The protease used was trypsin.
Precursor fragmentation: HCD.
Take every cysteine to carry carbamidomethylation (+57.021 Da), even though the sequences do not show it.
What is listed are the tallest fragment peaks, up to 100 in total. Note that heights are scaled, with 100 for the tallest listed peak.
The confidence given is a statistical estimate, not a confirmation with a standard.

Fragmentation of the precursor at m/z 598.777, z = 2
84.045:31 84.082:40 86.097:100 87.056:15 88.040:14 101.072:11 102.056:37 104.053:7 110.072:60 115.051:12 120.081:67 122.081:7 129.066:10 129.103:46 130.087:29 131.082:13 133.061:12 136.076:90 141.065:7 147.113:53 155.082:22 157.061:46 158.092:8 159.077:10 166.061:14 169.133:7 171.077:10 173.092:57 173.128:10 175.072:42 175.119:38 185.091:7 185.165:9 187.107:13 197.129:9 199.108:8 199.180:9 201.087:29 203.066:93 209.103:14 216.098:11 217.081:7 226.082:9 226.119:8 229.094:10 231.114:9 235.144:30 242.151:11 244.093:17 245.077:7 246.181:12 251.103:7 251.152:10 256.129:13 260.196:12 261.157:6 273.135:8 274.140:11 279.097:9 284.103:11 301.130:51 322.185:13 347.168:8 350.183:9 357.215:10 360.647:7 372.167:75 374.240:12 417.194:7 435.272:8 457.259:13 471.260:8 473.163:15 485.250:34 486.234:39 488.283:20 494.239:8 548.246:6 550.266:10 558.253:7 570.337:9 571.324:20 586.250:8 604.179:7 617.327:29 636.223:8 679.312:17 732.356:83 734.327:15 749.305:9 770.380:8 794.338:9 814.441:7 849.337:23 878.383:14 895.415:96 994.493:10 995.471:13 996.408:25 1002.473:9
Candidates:
1. SDVYDENNLK | 0.99
Mods: none | Matched intensity: 43% | Bond coverage: 8 of 9 | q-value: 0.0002 | Neutral mass: 1195.539 Da
Fragment annotation: 84.045: Imm-E-H2O, 84.082: Imm-K-NH3, 86.097: Imm-L/I, 87.056: Imm-N, 88.040: Imm-D, 102.056: Imm-E, 129.103: y1-H2O, 130.087: y1-NH3, 136.076: Imm-Y, 147.113: y1, 175.072: a2, 203.066: b2, 260.196: y2, 274.140: a3, 357.215: y3-NH3, 374.240: y3, 471.260: y4-NH3, 473.163: int DENN, 488.283: y4, 617.327: y5, 732.356: y6, 878.383: y7-NH3, 895.415: y7, 994.493: y8